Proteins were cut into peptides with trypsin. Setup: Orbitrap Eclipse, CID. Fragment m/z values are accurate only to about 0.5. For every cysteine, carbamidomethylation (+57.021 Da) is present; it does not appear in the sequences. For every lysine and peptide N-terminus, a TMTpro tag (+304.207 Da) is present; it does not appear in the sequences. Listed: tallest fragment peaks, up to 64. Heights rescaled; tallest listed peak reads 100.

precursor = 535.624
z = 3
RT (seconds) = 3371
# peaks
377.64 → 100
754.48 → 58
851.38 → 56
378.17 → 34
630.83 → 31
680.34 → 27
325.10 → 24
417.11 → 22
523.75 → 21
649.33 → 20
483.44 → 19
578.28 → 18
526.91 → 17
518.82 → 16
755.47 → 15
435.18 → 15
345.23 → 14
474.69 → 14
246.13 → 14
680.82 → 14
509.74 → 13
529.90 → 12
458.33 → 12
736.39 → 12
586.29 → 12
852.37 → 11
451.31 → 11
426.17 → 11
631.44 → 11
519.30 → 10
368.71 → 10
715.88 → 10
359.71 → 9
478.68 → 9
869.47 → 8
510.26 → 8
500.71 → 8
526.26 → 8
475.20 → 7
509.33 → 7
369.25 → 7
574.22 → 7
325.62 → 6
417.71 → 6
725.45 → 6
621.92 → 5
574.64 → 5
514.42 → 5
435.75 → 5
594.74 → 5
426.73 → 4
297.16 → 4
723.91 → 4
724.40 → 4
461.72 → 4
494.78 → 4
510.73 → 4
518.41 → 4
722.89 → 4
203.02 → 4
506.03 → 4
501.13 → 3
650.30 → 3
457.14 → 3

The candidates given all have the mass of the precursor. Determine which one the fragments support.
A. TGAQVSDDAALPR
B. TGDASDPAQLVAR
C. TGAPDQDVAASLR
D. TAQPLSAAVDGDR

The peptide is TGDASDPAQLVAR (B). Looking at matched b and y ions, we get 1 for A, 14 for B, 1 for C and 2 for D.

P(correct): 99%
What each peak is: y7++ 377.64; y7 754.48; b6 851.38; b10++ 630.83; b11++ 680.34; b4 649.33; b3 578.28; y7 13C 755.47; y8++ or a2 435.18; y3 345.23; b7++ 474.69; y2 246.13; precursor-H2O+++ 529.90; y4 458.33; b5 736.39; y5 586.29; b6 13C 852.37; b6++ 426.17; b12++ 715.88; y9++ 478.68; y8 869.47; b8++ 510.26; b9++ 574.22; y10++ 514.42; b4 13C 650.30